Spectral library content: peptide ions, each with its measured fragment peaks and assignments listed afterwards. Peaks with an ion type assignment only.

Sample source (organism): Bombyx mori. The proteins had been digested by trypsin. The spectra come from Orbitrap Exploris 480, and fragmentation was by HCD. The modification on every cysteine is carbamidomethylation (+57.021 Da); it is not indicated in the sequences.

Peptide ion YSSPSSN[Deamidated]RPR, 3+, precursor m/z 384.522
136.077/100 [immonium Y]
157.098/7 [SP-CO internal]
175.120/17 [y1]
185.093/7 [SP internal]
214.642/14 [y3++]
223.109/14 [a2]
233.094/6 [b2-H2O]
272.173/7 [y2]
359.190/6 [y6++]
399.203/5 [y7-NH3++]
407.714/22 [y7++]
428.276/6 [y3]
451.232/12 [y8++]
494.747/9 [y9++]
613.311/5 [y5-NH3]
700.344/6 [y6-NH3]
717.367/5 [y6]
Confidence: 98%

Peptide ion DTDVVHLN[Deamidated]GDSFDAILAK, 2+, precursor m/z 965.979
157.135/18 [AI-CO internal]
185.130/17 [AI internal]
200.141/26 [y2-H2O]
217.083/19 [b2]
218.151/88 [y2]
237.137/17 [VH internal]
251.152/25 [HL internal]
314.100/30 [b3-H2O]
331.237/71 [y3]
332.111/100 [b3]
403.185/30 [a4]
431.180/88 [b4]
444.325/17 [y4]
515.359/31 [y5]
530.248/35 [b5]
639.315/25 [a6]
667.309/79 [b6]
701.360/50 [y13++]
708.805/28 [b13++]
744.320/17 [b14++]
780.395/56 [b7]
895.423/21 [b8]
1036.541/34 [y10]
1067.477/20 [b10]
1151.566/89 [y11]
1264.649/59 [y12]
1401.711/50 [y13]
1416.602/37 [b13]
1487.641/88 [b14]
1600.731/39 [b15]
Confidence: 99%

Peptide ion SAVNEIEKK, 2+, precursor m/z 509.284
129.103/67 [y1-H2O]
130.087/28 [y1-NH3]
131.082/100 [a2]
147.114/46 [y1]
159.078/74 [b2]
214.120/13 [VN internal]
240.136/21 [b3-H2O]
244.094/19 [NE internal]
258.147/19 [b3]
275.210/33 [y2]
343.164/13 [VNE internal]
357.180/12 [NEI internal]
386.245/11 [y3-H2O]
404.254/18 [y3]
430.251/17 [y7++]
517.339/19 [y4]
646.382/22 [y5]
743.400/19 [y6-NH3]
760.426/88 [y6]
859.495/47 [y7]
Confidence: 99%

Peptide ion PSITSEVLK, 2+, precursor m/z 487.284
129.103/47 [y1-H2O]
130.087/30 [y1-NH3]
147.114/55 [y1]
157.098/71 [a2]
167.083/31 [b2-H2O]
173.130/11 [SI-CO internal]
185.093/75 [b2]
201.125/9 [SI internal]
217.083/8 [SE internal]
260.199/38 [y2]
280.167/16 [b3-H2O]
298.178/9 [b3]
300.121/14 [TSE-H2O internal]
302.173/8 [SIT internal]
316.152/15 [SEV internal]
318.132/22 [TSE internal]
359.268/21 [y3]
389.204/8 [SITS internal]
417.201/25 [TSEV internal]
431.217/10 [ITSE internal]
575.344/23 [y5]
597.291/12 [b6-H2O]
615.300/14 [b6]
676.393/63 [y6]
789.477/46 [y7]
858.502/8 [y8-H2O]
876.510/100 [y8]
Confidence: 99%

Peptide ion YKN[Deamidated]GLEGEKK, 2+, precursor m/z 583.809
129.103/100 [y1-H2O]
130.088/6 [y1-NH3]
136.077/19 [immonium Y]
147.114/12 [y1]
275.141/5 [b2-NH3]
275.210/8 [y2]
292.167/8 [b2]
407.198/4 [b3]
461.273/6 [y4]
502.276/6 [y9++]
760.427/11 [y7]
857.445/5 [y8-H2O]
858.432/6 [y8-NH3]
875.453/49 [y8]
Confidence: 99%